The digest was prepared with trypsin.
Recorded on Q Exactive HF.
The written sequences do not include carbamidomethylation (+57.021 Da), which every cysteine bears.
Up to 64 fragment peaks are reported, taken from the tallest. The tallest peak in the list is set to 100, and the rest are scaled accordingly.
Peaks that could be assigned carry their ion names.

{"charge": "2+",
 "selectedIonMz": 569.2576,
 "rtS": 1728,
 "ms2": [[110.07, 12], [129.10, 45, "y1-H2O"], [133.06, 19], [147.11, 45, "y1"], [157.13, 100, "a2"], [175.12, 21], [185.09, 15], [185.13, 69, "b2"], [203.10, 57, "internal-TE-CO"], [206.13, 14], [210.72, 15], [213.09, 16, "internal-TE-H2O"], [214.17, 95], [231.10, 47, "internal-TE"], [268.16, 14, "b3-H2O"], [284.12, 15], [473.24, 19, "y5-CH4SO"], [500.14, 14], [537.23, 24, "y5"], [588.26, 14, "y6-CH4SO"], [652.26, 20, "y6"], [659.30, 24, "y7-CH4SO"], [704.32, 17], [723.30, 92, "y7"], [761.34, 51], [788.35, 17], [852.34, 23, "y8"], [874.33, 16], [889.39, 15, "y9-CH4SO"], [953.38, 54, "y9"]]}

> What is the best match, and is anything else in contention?
ALTEADGDM[Oxidation]AK
Match confidence: firm, 99%
Could also be: none in contention

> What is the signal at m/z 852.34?
m/z 852.34 is labelled y8, which refers to the last 8 residues (EADGDMAK), charge 1+.

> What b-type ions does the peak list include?
b2.